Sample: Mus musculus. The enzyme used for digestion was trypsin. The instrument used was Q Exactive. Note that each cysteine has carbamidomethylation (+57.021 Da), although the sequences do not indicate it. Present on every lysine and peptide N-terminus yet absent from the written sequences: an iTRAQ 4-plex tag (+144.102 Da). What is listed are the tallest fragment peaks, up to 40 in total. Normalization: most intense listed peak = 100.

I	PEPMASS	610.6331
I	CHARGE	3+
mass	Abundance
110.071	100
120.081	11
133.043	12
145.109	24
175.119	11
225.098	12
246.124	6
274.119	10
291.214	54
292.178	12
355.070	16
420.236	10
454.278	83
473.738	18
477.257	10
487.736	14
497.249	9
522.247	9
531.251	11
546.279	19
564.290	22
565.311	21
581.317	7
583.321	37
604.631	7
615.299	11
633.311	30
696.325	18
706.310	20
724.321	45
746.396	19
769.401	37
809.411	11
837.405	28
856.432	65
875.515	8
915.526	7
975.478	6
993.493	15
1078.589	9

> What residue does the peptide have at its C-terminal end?
K, lysine.

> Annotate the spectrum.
{"291.214": "y1", "454.278": "y2", "583.321": "y3", "769.401": "y4", "856.432": "y5", "993.493": "y6", "497.249": "y6 2+", "292.178": "b1", "420.236": "b2", "477.257": "b3", "564.290": "b4", "724.321": "b5", "837.405": "b6", "487.736": "b7 2+", "531.251": "b8 2+", "565.311": "y3-H2O", "975.478": "y6-H2O", "546.279": "b4-H2O", "706.310": "b5-H2O", "522.247": "b8-H2O 2+", "696.325": "a5", "809.411": "a6", "604.631": "prec-H2O 3+", "225.098": "int. HS", "246.124": "int. SW-CO", "274.119": "int. SW", "110.071": "Imm-H", "120.081": "Imm-F", "133.043": "Imm-C(cam)", "145.109": "intact tag"}

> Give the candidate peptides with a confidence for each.
FQGSCLHSWEYK 99%